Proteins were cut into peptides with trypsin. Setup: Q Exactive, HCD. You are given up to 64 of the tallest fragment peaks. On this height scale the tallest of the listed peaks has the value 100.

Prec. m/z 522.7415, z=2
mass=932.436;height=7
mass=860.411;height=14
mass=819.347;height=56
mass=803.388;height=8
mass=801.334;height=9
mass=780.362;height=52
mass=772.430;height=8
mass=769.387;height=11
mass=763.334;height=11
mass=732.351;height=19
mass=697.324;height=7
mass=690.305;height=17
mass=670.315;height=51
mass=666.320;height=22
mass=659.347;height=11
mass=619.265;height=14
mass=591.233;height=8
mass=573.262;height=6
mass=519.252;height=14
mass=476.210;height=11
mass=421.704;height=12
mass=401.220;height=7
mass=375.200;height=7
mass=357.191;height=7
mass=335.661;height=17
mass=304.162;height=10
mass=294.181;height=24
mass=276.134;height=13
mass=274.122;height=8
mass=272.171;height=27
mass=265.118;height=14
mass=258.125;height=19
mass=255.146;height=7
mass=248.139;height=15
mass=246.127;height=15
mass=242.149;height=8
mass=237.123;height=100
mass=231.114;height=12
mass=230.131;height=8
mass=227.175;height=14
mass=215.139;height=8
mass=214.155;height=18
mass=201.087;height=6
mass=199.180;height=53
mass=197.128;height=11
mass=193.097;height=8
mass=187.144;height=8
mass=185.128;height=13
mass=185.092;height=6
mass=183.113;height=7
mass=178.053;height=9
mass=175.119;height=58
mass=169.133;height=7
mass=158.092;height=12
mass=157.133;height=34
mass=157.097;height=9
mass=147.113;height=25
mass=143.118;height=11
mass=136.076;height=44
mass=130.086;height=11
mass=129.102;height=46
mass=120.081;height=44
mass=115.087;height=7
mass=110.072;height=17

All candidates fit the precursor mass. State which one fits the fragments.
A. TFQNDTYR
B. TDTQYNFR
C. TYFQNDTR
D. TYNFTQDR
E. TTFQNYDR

Option D: TYNFTQDR.

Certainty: 99%
Ion assignments: 120.081 (Imm-F), 136.076 (Imm-Y), 158.092 (y1-17), 175.119 (y1), 237.123 (a2), 265.118 (b2), 519.252 (y4), 666.320 (y5), 763.334 (y6-17), 780.362 (y6)